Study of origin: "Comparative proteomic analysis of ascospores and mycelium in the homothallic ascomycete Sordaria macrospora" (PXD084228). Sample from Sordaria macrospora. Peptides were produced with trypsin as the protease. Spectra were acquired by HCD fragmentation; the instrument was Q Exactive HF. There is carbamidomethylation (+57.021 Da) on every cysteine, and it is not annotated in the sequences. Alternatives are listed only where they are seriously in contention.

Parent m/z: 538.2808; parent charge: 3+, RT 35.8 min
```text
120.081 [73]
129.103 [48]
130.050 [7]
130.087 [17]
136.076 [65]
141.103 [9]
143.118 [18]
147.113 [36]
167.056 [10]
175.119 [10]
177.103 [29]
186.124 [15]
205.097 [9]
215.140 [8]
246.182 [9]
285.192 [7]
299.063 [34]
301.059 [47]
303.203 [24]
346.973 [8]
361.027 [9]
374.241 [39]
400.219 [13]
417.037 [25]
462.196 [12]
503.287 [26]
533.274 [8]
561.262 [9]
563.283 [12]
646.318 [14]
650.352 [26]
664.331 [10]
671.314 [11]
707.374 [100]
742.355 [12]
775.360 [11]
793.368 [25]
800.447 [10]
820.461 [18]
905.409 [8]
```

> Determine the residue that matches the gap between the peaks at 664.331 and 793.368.
Subtraction gives 129.037, which matches the residue mass of glutamate (E) (129.043).

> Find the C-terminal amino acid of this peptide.
Lysine, written K.

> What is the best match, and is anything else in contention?
GKVDYTELGFEAGVK [99%]

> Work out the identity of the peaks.
y7	707.374
immonium F	120.081
immonium Y	136.076
y1-H2O	129.103
y4	374.241
y1	147.113
internal-GF-CO	177.103
y5	503.287
y6	650.352
b7	793.368
y3	303.203
y8	820.461
y1-NH3	130.087
b2	186.124
b6-H2O	646.318
b4	400.219
b5	563.283
b7-H2O	775.360
b6	664.331
internal-GF	205.097
y2	246.182
b3	285.192

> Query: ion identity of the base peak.
The identity of the m/z 707.374 peak is y7: the last 7 residues (GFEAGVK), charge 1+.

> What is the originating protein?
propanoyl-CoA C-acyltransferase (SMACR_08249, A0A8S8ZMG0), residues 24 to 38.

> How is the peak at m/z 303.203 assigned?
What appears at m/z 303.203 is y3, namely the last 3 residues (GVK), charge 1+.